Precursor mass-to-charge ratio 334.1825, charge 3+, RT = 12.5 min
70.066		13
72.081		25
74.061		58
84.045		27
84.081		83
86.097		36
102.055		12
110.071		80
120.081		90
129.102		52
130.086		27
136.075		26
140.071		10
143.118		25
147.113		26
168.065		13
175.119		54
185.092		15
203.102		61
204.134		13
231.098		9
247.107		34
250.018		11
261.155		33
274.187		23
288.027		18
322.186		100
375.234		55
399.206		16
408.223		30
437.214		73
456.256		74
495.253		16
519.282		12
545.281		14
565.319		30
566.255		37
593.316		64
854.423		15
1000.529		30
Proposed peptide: RLADHFGGK - secure, 99%
Modified residues: none
Matched intensity: 59%
Bonds covered: 5 of 8
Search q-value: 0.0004
Precursor neutral mass: 999.526 Da
Order not fixed by the main ion series: R1-D4
Fragment assignments: 74.061 is y1++; 84.081 is Imm-K-NH3; 86.097 is Imm-L/I; 110.071 is Imm-H; 120.081 is Imm-F; 129.102 is y1-H2O; 130.086 is y1-NH3; 147.113 is y1; 204.134 is y2; 261.155 is y3; 399.206 is b7++; 408.223 is y4; 437.214 is int. LADH; 456.256 is b4; 545.281 is y5; 565.319 is a5; 593.316 is b5; 854.423 is b8; 1000.529 is prec

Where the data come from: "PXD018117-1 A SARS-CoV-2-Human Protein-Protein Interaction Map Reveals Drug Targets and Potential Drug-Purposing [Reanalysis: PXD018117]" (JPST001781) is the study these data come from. Protease used: trypsin. Instrument used: Q Exactive Plus.